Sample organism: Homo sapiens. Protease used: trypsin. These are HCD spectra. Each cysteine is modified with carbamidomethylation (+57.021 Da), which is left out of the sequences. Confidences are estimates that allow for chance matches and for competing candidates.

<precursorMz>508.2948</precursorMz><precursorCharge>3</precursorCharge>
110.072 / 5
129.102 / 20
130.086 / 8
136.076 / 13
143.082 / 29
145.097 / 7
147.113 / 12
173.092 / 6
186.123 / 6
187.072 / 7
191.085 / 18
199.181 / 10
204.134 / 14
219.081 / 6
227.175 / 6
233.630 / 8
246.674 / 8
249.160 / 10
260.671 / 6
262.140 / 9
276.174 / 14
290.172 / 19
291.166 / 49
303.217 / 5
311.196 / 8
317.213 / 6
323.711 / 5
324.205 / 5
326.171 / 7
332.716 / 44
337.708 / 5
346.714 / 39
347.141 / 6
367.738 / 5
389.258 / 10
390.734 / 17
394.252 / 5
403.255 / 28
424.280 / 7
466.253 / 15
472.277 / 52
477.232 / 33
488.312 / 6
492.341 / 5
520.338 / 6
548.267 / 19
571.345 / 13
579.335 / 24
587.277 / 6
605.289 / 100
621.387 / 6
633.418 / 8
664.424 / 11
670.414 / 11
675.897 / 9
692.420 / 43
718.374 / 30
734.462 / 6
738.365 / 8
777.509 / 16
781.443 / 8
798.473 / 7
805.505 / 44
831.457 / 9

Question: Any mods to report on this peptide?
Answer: Nope.

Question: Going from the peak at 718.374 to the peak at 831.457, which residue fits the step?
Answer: Between the peaks lies a gap of 113.083, matching leucine or isoleucine (L/I), for which the residue mass is 113.084.

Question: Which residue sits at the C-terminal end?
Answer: Lysine, written K.

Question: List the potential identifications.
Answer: ATHRLLLLGAGESGK - very high

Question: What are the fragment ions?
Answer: 147.113 y1, 204.134 y2, 291.166 y3, 477.232 y5, 548.267 y6, 605.289 y7, 718.374 y8, 831.457 y9, 675.897 y13++, 173.092 b2, 466.253 b4, 233.630 b4++, 579.335 b5, 290.172 b5++, 692.420 b6, 346.714 b6++, 805.505 b7, 403.255 b7++, 488.312 b9++, 129.102 y1-H2O, 130.086 y1-NH3, 186.123 y2-H2O, 587.277 y7-H2O, 337.708 b6-H2O++, 394.252 b7-H2O++, 145.097 a2, 664.424 a6, 777.509 a7, 187.072 int GE, 199.181 int LL-CO, 227.175 int LL, 520.338 int HRLL, 110.072 imm(H)